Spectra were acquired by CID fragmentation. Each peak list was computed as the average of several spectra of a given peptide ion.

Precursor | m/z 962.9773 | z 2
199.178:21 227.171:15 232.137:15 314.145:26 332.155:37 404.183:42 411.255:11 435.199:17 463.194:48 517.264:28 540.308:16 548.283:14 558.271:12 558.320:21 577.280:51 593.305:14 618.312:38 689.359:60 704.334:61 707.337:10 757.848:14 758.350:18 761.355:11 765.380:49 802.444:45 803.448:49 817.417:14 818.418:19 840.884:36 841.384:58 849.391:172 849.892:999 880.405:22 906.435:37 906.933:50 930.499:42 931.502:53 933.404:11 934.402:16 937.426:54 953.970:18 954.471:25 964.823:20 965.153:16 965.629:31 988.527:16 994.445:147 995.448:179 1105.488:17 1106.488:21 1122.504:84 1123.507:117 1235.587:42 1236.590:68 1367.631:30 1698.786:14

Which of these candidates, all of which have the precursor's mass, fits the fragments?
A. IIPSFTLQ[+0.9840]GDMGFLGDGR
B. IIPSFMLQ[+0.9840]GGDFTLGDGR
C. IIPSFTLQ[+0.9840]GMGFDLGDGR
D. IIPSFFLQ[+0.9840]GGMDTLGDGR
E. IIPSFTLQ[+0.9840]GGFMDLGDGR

The answer is B. The b and y ions that match come to 11 for A, 22 for B, 11 for C, 12 for D and 11 for E.

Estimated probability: 99%
Marked peaks: 199.178 = a2, 227.171 = b2, 232.137 = y2, 314.145 = internal PSF-18, 332.155 = internal PSF, 404.183 = y4, 411.255 = b4, 463.194 = internal PSFM, 517.264 = y5, 540.308 = b5-18, 558.320 = b5, 618.312 = y6, 689.359 = b6, 757.848 = y14^2+, 758.350 = y14^2+ isotope, 765.380 = y7, 802.444 = b7, 840.884 = y16-18^2+, 841.384 = y16-17^2+, 849.892 = y16^2+, 880.405 = y8, 906.435 = y17^2+, 906.933 = y17^2+ isotope, 931.502 = b8, 937.426 = y9, 953.970 = parent-18^2+, 954.471 = parent-17^2+, 988.527 = b9, 994.445 = y10, 995.448 = y10 isotope, 1105.488 = y11-18, 1106.488 = y11-17, 1123.507 = y11, 1236.590 = y12, 1367.631 = y13, 1698.786 = y16